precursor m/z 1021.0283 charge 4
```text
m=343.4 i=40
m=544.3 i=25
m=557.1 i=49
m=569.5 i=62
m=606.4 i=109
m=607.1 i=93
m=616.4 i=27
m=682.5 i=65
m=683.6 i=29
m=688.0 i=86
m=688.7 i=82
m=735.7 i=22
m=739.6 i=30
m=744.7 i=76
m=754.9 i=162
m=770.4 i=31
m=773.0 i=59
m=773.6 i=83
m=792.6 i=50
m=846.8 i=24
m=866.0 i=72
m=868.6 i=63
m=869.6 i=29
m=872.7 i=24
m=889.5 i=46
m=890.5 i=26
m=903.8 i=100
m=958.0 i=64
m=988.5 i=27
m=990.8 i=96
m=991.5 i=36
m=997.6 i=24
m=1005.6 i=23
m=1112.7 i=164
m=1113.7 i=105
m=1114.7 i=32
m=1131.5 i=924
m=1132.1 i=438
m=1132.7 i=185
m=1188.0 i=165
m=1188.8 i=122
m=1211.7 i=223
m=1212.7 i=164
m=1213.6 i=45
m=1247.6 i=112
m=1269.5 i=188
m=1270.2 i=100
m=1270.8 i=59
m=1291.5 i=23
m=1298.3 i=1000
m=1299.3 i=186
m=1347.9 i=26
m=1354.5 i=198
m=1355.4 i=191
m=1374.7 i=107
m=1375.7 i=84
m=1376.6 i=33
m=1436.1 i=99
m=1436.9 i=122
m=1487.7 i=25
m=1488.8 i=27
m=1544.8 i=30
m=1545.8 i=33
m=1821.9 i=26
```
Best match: [TMT6plex]-IPELGEEDVYIGYLPLAHVLELSAELVC[Carbamidomethyl]LSHGC[Carbamidomethyl]R
ID confidence: very strong, 99%
Chemical formula: C180[13C]4H291N44[15N]O55S2
Theoretical neutral mass: 4080.0903 Da
Share of listed intensity explained: 47%
Source protein: Fatty acid CoA ligase Acsl3 (ACSL3, O95573)
Residues: 315-348
Species: Homo sapiens
Observed mass: 4080.084 Da
Fragment assignments: 616.4 [y(5)], 889.5 [y(7)], 988.5 [y(8)], 872.7 [y(15)²⁺], 1131.5 [y(20)²⁺], 1188.0 [y(21)²⁺], 1269.5 [y(22)²⁺], 846.8 [y(22)³⁺], 1354.5 [y(24)²⁺], 1436.1 [y(25)²⁺], 343.4 [b(1)], 569.5 [b(3)], 682.5 [b(4)], 739.6 [b(5)], 868.6 [b(6)], 997.6 [b(7)], 1112.7 [b(8)], 1211.7 [b(9)], 606.4 [b(9)²⁺], 1374.7 [b(10)], 688.0 [b(10)²⁺], 1487.7 [b(11)], 1544.8 [b(12)], 990.8 [y(17)²⁺ or y(26)³⁺], 683.6 [b(4)+i], 869.6 [b(6)+i], 890.5 [y(7)+i], 1113.7 [b(8)+i], 1212.7 [b(9)+i], 1375.7 [b(10)+i], 1488.8 [b(11)+i], 1545.8 [b(12)+i]

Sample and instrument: The specimen is from Homo sapiens. Enzyme used for proteolysis: trypsin. The mass spectrometer used was Orbitrap Fusion Lumos, with CID as the fragmentation method. Fragment m/z values are accurate only to about 0.5.